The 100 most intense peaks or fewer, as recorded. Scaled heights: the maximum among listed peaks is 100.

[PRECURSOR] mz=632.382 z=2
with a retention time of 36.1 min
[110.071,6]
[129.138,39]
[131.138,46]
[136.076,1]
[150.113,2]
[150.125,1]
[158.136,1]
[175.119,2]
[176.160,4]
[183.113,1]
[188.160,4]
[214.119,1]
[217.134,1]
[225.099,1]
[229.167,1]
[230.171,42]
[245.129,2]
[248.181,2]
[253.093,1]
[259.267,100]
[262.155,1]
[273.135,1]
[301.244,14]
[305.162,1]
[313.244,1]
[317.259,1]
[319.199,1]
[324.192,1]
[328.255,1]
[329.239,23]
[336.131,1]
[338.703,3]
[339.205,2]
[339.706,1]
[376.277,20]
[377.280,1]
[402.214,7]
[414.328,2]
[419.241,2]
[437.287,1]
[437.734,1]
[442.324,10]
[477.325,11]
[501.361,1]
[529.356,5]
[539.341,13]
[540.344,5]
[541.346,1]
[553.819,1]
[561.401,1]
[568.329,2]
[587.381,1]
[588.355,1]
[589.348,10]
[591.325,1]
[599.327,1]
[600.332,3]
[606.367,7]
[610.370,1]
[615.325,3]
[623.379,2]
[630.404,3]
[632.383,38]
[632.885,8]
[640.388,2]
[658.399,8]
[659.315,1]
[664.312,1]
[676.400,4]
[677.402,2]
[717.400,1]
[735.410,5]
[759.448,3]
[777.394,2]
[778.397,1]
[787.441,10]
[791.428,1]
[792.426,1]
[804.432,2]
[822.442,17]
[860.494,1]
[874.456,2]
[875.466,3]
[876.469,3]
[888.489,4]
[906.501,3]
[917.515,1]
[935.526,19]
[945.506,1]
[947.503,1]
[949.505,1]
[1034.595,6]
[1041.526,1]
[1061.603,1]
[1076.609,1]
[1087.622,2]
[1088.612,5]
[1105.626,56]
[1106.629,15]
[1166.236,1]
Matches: {"(tmt)-VISEETK(tmt)": 0.99}
Mods: a TMT 6/10/11-plex tag on the N-terminus and a TMT 6/10/11-plex tag on K7; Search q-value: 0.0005; Order taken from the database: none
Annotated peaks:
- 129.138: tag reporter
- 131.138: tag reporter
- 230.171: cleaved tag
- 301.244: a1+
- 329.239: b1+
- 376.277: y1+
- 377.280: y1+ M+1
- 414.328: a2+
- 442.324: b2+
- 477.325: y2+
- 501.361: a3+
- 529.356: b3+
- 588.355: y3-H2O+
- 606.367: y3+
- 623.379: precursor-H2O++
- 630.404: a4+
- 632.383: precursor++
- 632.885: precursor++ M+1
- 640.388: b4-H2O+
- 658.399: b4+
- 717.400: y4-H2O+
- 735.410: y4+
- 759.448: a5+
- 787.441: b5+
- 804.432: y5-H2O+
- 822.442: y5+
- 860.494: a6+
- 888.489: b6+
- 917.515: y6-H2O+
- 935.526: y6+

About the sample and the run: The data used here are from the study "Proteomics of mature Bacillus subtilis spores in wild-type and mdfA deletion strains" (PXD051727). Material from Bacillus subtilis PY79 was analysed. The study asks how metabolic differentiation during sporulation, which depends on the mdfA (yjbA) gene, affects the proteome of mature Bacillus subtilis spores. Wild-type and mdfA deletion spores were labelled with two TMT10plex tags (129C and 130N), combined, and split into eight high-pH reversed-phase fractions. Experimental condition: strain: PY79; material: mature spores; extract: high pH reversed-phase peptide fraction; fraction: 2. Protease: trypsin. The mass spectrometer was Orbitrap Fusion.